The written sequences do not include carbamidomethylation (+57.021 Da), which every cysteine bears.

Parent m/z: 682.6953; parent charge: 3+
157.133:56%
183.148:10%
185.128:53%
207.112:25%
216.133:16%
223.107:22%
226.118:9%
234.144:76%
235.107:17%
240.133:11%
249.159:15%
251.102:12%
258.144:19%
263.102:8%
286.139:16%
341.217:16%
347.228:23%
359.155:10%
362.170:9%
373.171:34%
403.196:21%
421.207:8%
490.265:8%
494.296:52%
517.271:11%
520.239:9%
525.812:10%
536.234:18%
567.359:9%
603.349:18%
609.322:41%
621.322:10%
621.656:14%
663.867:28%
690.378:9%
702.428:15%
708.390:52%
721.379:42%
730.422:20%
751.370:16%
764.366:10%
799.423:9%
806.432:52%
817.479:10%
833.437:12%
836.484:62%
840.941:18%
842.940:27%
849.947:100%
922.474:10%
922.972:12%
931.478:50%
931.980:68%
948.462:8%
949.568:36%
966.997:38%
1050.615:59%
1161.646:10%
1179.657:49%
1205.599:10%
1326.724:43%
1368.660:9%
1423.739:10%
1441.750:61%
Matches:
1) IAYSK(ac)DFETLKVDFLSK (probable, 90%)
Mods: acetylation on K5; Chemical formula: C96H148N20O29; Calculated mass: 2045.0721 Da; Intensity explained: 85%; Bond coverage: 15 of 16; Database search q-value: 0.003; Species: Schistosoma japonicum; Observed mass: 2045.064 Da; Order not shown by the fragments: S16-K17
Explained peaks: 849.947 y14++; 234.144 y2; 931.980 y15++ isotope; 836.484 y7; 1441.750 y12; 1050.615 y9; 157.133 a2; 185.128 b2; 708.390 y6; 806.432 y13++; 494.296 y4; 931.478 y15++; 1179.657 y10; 1326.724 y11; 721.379 y12++; 609.322 y5; 966.997 y16++; 949.568 y8; 373.171 int. SK(ac)D; 663.867 y11++; 207.112 int. AY-CO; 347.228 y3; 223.107 int. YS-CO; 403.196 int. YSK(ac)-H2O; 258.144 int. SK(ac); 536.234 int. YSK(ac)D; 840.941 y14-H2O++; 235.107 int. AY; 286.139 int. K(ac)D; 216.133 y2-H2O; 621.656 y15+++ isotope; 922.972 y15-NH3++; 251.102 int. YS; 240.133 int. SK(ac)-H2O; 1161.646 y10-H2O; 922.474 y15-H2O++; 1423.739 y12-H2O; 621.322 y15+++; 525.812 y9++; 362.170 int. VDF; 690.378 y6-H2O; 520.239 int. SK(ac)DF; 263.102 int. DF; 490.265 int. KVDF; 421.207 int. YSK(ac)

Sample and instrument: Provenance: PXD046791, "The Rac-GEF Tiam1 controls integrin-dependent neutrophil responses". Taxon: Mus musculus. Experimental condition: material: neutrophils; treatment: fMLP; bait GST-Rac1-G15A; extract: GST-Rac1-G15A pull-down, high-pH reversed-phase fractions. Peptides were produced with trypsin as the protease. Spectra were recorded on Orbitrap Fusion Lumos using HCD fragmentation.